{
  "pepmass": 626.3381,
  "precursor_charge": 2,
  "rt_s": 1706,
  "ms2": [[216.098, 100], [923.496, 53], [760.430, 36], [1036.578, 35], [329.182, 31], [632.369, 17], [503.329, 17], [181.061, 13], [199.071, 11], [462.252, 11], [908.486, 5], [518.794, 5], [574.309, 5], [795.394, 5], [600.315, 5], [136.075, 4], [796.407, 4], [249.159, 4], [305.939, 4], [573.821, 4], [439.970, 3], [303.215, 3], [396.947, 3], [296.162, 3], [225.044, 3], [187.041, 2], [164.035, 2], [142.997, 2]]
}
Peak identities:
- y2, 303.215
- y4, 503.329
- y5, 632.369
- y6, 760.430
- y7, 923.496
- y7^2, 462.252
- y8, 1036.578
- y8^2, 518.794
- b2, 216.098
- b3, 329.182
- y9-H2O^2, 573.821
- y9-NH3^2, 574.309
- b2-NH3, 199.071
- Y immonium, 136.075
First choice: SQLYQESLRK, 0.99
Mods: none
Molecular formula: C54H90N16O18
Theoretical neutral mass: 1250.6619 Da
Mass error: -0.2 ppm
Intensity explained: 85%
Protein match: L-amino-acid oxidase (A0A8C6V9N4)
Position in protein: 173-182
Precursor neutral mass: 1250.662 Da
Residues whose order the peaks leave open: S1-Q2, S7-L8, R9-K10

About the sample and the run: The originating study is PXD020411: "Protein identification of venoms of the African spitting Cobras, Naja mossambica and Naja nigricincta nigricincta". Organisms in this study: Naja mossambica and Naja nigricincta nigricincta. The protein sample was treated with trypsin for digestion.